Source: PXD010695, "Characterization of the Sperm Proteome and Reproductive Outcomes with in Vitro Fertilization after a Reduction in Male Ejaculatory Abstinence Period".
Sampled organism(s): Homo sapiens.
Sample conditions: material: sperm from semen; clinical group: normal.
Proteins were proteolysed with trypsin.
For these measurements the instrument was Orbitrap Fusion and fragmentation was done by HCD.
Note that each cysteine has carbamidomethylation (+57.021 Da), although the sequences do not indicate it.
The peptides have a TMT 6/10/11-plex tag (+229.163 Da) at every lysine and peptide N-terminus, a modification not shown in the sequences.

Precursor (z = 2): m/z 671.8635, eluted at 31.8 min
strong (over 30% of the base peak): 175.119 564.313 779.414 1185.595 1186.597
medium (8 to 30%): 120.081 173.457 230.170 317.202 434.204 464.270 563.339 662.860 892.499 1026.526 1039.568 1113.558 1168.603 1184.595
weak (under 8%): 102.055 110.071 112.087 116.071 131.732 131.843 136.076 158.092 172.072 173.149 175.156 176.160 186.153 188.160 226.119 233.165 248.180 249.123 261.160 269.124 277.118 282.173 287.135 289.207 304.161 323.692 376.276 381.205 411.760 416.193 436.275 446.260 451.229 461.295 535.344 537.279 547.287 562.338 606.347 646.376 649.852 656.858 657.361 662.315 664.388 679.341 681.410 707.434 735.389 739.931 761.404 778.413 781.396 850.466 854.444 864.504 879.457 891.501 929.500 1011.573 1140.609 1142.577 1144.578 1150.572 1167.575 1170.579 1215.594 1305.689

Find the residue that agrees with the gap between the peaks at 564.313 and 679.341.
A residue mass of 115.027, that of aspartate (D), matches the observed gap of 115.028.

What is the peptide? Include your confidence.
SFVTDIFER
Match probability: 99%

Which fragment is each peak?
b5 779.414, y4 564.313, y1 175.119, b6 892.499, tag ion 230.170, b8 1168.603, immonium F 120.081, b1 317.202, y8 1026.526, b3 563.339, b2 464.270, b7 1039.568, parent-18(2+) 662.860, y3-17 434.204, y7 879.457, y2-17 287.135, b4 664.388, int. FE 277.118, a1 289.207, a3 535.344, y1-17 158.092, y3 451.229, y2 304.161, a6 864.504, b5-18 761.404, a2 436.275, y5 679.341, int. FE-28 249.123, immonium R-17 112.087, a8 1140.609, y4-17 547.287, b4-18 646.376, a7 1011.573, y5-17 662.315, immonium E 102.055, b2-18 446.260, int. IF-28 233.165, int. IF 261.160